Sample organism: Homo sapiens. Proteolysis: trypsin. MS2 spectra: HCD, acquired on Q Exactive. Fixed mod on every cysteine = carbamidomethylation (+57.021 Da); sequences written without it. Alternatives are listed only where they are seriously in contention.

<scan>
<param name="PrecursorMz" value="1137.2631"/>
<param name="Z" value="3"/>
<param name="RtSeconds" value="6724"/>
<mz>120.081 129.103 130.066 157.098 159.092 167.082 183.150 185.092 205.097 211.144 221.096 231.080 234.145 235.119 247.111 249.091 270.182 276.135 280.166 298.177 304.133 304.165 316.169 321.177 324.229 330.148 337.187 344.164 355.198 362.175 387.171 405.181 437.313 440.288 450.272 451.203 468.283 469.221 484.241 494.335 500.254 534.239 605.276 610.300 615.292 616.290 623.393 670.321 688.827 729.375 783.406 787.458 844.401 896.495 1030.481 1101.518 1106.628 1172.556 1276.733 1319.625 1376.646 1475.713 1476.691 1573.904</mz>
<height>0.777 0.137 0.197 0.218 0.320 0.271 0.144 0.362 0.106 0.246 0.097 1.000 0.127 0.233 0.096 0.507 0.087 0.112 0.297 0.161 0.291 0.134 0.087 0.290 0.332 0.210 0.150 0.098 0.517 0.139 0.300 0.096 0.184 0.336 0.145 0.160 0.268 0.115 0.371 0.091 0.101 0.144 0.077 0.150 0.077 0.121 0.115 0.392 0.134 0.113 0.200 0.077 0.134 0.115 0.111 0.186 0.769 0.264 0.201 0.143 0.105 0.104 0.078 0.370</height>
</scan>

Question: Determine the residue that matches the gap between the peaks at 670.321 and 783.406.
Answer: The gap is 113.085, which matches leucine or isoleucine (L/I), residue mass 113.084.

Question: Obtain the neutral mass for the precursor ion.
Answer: Result 3408.767 Da; calc: (m/z − 1.00728) × 3.

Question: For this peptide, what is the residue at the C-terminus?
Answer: It is lysine (K).

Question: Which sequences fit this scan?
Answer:
  FSPHFLDWAAFGVM(+15.99)TLPSIGIPLLLWYSSK (99%)

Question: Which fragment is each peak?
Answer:
* 120.081 = imm F
* 129.103 = y1-18
* 157.098 = int. GV
* 159.092 = imm W
* 167.082 = int. SP-18
* 183.150 = int. LP-28
* 185.092 = int. SP
* 205.097 = int. FG
* 211.144 = int. LP
* 221.096 = int. M(+15.99)T-28
* 231.080 = int. M(+15.99)T-18
* 234.145 = y2
* 235.119 = int. PH
* 247.111 = int. VM(+15.99)
* 249.091 = int. M(+15.99)T
* 276.135 = int. AFG
* 280.166 = int. LPS-18
* 298.177 = int. LPS
* 304.133 = int. GVM(+15.99)
* 304.165 = a3
* 321.177 = y3
* 324.229 = int. IPL
* 344.164 = int. M(+15.99)TL-18
* 355.198 = int. PSIG
* 362.175 = int. M(+15.99)TL
* 405.181 = int. GVM(+15.99)T
* 437.313 = int. IPLL
* 451.203 = int. FGVM(+15.99)
* 468.283 = int. PSIGI
* 469.221 = b4
* 484.241 = y4
* 610.300 = int. PHFLD
* 616.290 = b5
* 623.393 = int. PLLLW
* 670.321 = y5
* 688.827 = b12^2
* 729.375 = b6
* 783.406 = y6
* 787.458 = y14^2
* 844.401 = b7
* 896.495 = y7
* 1030.481 = b8
* 1101.518 = b9
* 1106.628 = y9
* 1172.556 = b10
* 1276.733 = y11
* 1319.625 = b11
* 1376.646 = b12
* 1475.713 = b13
* 1573.904 = y14

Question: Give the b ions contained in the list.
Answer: b4, b5, b6, b7, b8, b9, b10, b11, b12 and b13.